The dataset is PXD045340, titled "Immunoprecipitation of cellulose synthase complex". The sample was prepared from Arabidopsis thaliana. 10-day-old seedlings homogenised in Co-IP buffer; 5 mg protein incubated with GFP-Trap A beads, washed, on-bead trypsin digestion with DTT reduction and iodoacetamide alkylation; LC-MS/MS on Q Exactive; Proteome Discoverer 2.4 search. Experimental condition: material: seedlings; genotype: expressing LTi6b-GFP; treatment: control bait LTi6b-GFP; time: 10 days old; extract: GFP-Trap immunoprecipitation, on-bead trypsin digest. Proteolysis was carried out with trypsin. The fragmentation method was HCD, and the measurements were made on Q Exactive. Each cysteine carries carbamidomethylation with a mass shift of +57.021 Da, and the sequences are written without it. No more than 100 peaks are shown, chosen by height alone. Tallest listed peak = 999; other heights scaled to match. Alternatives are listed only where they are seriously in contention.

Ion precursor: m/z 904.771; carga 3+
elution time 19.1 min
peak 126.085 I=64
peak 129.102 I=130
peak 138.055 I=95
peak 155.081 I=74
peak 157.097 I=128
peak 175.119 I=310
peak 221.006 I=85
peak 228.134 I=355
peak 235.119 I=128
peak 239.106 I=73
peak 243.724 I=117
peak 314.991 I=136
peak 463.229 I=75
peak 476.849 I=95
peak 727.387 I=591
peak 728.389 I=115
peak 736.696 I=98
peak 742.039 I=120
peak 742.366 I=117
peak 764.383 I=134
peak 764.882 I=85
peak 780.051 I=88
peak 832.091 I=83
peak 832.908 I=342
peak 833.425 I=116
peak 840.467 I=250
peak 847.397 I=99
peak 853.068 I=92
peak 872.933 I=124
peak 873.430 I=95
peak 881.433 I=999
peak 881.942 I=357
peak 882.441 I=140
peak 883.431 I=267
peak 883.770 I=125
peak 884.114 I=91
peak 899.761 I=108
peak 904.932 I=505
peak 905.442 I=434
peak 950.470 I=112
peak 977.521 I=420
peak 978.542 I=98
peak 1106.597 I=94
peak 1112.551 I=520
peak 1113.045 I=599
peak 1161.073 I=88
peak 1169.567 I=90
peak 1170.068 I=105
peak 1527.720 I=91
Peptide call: GVAM[+15.9949]NPVEHPHGGGNHQHIGHASTVR (90%)
Chemical formula: C113H174N42O35S | Intensity explained: 65% | Backbone bonds with an ion: 11 of 25 | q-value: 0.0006 | Observed mass: 2711.291 Da
Fragment assignments: a2 (129.102), b2 (157.097), y1 (175.119), b3 (228.134), HP internal (235.119), PVEH internal (463.229), y7 (727.387), y7 M+1 (728.389), y15++ (764.383), y15++ M+1 (764.882), y16++ (832.908), y8 (840.467), y17++ (881.433), y17++ M+1 (881.942), y17++ M+2 (882.441), parent-CH4SO+++ (883.431), parent-CH4SO+++ M+1 (883.770), y9 (977.521), y21++ (1112.551), y21++ M+1 (1113.045), y22++ (1169.567), y22++ M+1 (1170.068)